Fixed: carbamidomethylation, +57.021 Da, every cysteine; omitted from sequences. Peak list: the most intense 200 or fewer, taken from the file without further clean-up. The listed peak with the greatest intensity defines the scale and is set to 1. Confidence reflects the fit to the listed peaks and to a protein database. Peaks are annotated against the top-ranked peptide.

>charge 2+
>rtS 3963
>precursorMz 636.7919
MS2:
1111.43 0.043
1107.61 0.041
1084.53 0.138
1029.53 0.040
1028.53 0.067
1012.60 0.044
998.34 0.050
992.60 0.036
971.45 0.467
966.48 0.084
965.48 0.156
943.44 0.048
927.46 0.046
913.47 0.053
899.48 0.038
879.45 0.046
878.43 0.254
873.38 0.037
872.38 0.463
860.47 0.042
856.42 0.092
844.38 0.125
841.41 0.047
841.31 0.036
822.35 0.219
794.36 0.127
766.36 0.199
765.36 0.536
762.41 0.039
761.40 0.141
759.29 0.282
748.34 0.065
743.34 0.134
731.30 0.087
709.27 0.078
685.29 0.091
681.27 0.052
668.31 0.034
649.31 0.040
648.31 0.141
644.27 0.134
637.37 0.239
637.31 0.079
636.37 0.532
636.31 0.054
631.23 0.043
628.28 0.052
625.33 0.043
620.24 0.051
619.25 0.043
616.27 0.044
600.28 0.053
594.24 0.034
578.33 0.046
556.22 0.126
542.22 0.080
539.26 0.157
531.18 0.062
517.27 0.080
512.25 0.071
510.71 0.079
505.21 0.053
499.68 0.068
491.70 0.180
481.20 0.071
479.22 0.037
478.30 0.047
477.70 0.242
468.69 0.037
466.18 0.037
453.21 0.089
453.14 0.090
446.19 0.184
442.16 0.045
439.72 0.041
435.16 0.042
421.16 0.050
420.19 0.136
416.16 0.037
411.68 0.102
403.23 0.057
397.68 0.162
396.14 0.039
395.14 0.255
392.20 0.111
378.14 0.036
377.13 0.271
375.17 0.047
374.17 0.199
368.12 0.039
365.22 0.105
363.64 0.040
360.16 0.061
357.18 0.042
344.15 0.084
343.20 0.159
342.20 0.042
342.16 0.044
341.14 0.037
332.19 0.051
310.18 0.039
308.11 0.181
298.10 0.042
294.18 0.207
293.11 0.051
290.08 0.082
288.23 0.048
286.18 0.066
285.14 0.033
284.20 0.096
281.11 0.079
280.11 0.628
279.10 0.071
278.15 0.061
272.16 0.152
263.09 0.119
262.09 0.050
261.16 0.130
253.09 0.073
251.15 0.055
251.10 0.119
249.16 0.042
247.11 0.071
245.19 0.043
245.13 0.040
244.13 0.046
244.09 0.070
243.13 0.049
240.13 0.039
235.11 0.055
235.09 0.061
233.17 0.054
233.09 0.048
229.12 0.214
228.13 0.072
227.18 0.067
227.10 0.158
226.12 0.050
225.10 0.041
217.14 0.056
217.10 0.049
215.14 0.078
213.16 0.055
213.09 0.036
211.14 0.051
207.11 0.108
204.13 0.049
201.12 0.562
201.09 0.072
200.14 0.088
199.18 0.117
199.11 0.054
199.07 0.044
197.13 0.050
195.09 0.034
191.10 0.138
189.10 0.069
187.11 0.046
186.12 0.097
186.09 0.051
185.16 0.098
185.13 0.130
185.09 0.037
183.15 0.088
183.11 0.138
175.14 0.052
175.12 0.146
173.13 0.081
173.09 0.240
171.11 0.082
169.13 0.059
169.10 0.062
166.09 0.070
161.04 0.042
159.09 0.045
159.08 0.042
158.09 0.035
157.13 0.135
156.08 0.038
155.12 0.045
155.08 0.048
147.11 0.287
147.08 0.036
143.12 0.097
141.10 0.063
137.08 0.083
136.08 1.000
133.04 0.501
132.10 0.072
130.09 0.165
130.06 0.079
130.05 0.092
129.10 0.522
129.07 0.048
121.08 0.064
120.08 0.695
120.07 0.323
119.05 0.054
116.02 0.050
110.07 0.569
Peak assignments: 147.11 y1, 261.16 y2, 392.20 y3, 539.26 y4, 668.31 y5, 765.36 y6, 965.48 y8, 308.11 b2, 395.14 b3, 129.10 y1-H2O, 130.09 y1-NH3, 244.13 y2-NH3, 748.34 y6-NH3, 377.13 b3-H2O, 133.04 a1, 280.11 a2, 628.28 parent-NH3++, 374.17 int(PEF), 505.21 int(PEFM), 619.25 int(PEFMN), 120.08 imm(F), 121.08 imm(F) 13C, 281.11 a2 13C, 375.17 int(PEF) 13C, 396.14 b3 13C, 766.36 y6 13C, 966.48 y8 13C
First choice: CFSLPEFMNK (prob. 0.99)
Mods: only the fixed ones | Molecular formula: C57H85N13O16S2 | Share of listed intensity explained: 25% | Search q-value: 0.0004 | Stretches of unproven order: C1-F2

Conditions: Protease for the digest: trypsin. The fragmentation method was HCD, and the measurements were made on Orbitrap Exploris 480.